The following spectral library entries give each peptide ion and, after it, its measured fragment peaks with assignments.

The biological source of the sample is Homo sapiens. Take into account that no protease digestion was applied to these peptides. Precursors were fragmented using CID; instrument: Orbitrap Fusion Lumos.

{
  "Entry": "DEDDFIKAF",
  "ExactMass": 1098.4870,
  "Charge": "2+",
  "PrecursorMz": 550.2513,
  "x": [587.30,735.28,513.16,365.22,855.42,934.42,786.45,612.23,468.18,558.31,488.23,313.15,478.30,569.30,863.38,151.08,385.27,178.26,785.45,625.37,237.12,178.25,622.20,245.08,730.41,524.23,933.52,499.27,166.09,828.30,532.25,456.67,467.26,740.40,182.08,384.27,475.13,917.49,655.36,868.51,876.50,495.15,530.28,470.23,936.48,508.28,935.47,510.15,507.27,438.75,360.10,884.52,724.34,254.15,425.21,217.08,458.26,675.34,221.08,356.27,674.34,369.12,532.18,918.48],
  "height": [100,91,87,78,68,66,65,56,52,52,43,41,37,36,35,34,31,30,30,29,28,27,27,27,26,25,25,25,24,24,24,23,23,22,22,21,21,21,20,20,20,20,20,20,20,19,19,19,18,17,15,15,15,14,13,13,13,13,13,13,13,13,12,12],
  "label": ["","b6","","y3","y7","b8","","","","","","","y4","","b7","","","","","y5","y2","","b5","b2","","","","","y1","","","","","y6","","","b4","","","","","","","","","","","","","","b3","","","","","a2","","","","","","","",""]
}
Assignment confidence: 99%

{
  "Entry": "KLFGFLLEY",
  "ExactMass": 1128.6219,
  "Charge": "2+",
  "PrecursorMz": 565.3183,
  "x": [948.56,819.51,593.34,537.29,293.11,182.08,706.43,446.33,178.26,311.12,888.45,474.78,424.21,542.78,389.25,741.38,548.33,460.78,151.08,247.11,243.13,165.05,242.19,356.22,534.30,542.73,542.31,547.25,684.36,935.50,521.23,261.13,410.26,446.28,691.42,773.33,548.29,519.28],
  "height": [100,51,36,29,29,21,19,14,10,10,10,9,8,8,7,7,6,6,5,5,5,4,4,3,2,2,2,2,2,2,2,2,2,1,1,1,1,1],
  "label": ["b8","b7","b5","y4","y2-18","y1","b6","","","y2","y7","b8(2+)","y3","","b3","y6","","","","","int. LE","","b2","int. LLE","","","","","y5","","","","b7(2+)","b4","","","","y4-18"]
}
Assignment confidence: 99%

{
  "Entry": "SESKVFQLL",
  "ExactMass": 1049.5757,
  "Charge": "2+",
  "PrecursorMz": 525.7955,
  "x": [790.41,460.25,834.51,806.40,233.16,869.49,451.24,453.10,261.16,245.19,678.34,919.50,677.33,178.26,508.11,217.08,454.24,445.23,182.08,446.25,375.77,432.21,178.27,425.78,507.38,373.24,151.09,508.28,531.28,868.56,850.45,488.29,476.32,507.21,422.72,470.11,389.22,585.38,151.08,434.78,507.25,321.17,276.13,502.79,788.39,395.71,507.18,202.11,498.22,408.22,508.25,421.25,444.23,189.09,384.73,403.70,772.40,768.45,507.78,619.38,325.72,685.40,368.18,901.48],
  "height": [100,57,55,54,42,37,34,33,30,26,26,25,24,24,20,20,20,18,18,16,16,16,15,14,14,13,12,10,10,10,9,9,8,8,8,8,7,7,7,7,7,7,7,7,7,7,7,7,7,7,6,6,6,6,6,6,6,6,6,6,6,6,5,5],
  "label": ["","b8(2+)","y7","b7","","","b8-18(2+)","","","y2","b6","","","","","b2","","","","","","b4","","","","y3","","","b5","","","int. VFQL","","","","","int. FQL","","","","","","","","b7-18","","","","","","","","","a2","","b7(2+)","","","","y5","","","","b8-18"]
}
Assignment confidence: 99%

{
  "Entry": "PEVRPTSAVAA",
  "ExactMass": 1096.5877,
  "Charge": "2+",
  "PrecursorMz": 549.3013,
  "x": [504.78,469.26,508.78,879.35,937.51,838.44,419.72,645.37,178.26,636.26,531.22,191.12,765.30,151.08,440.18,507.22,531.71,490.78,455.26,681.40,759.88,482.27,219.11,178.27,530.73,481.77,495.77,513.71,453.17,624.26,515.21,462.20,507.79,531.27,510.74,406.17,916.37,425.18,441.20,618.25,862.33,451.27,530.81,326.17,861.34,909.48,440.76,341.20,636.32,522.21,151.07,530.77,410.72,829.35,447.17,723.37,767.42,422.24,485.28,683.38,510.79,591.24,456.24,516.79],
  "height": [100,81,44,38,28,22,20,20,14,11,11,11,11,10,10,10,9,9,9,9,8,8,6,6,6,6,6,6,5,5,5,4,4,4,4,4,4,4,4,4,4,4,4,4,3,3,3,3,3,3,2,2,2,2,2,2,2,2,2,2,2,2,2,2],
  "label": ["b10(2+)","b9(2+)","","","b9","b8","b8(2+)","","","","","","","","","","","","","","","b4","","","","","b10-18(2+)","","","","","","","","","","","","","","","","","b3","","","","","","","","","b8-18(2+)","","","","","","","","","","int. PTSAV",""]
}
Assignment confidence: 99%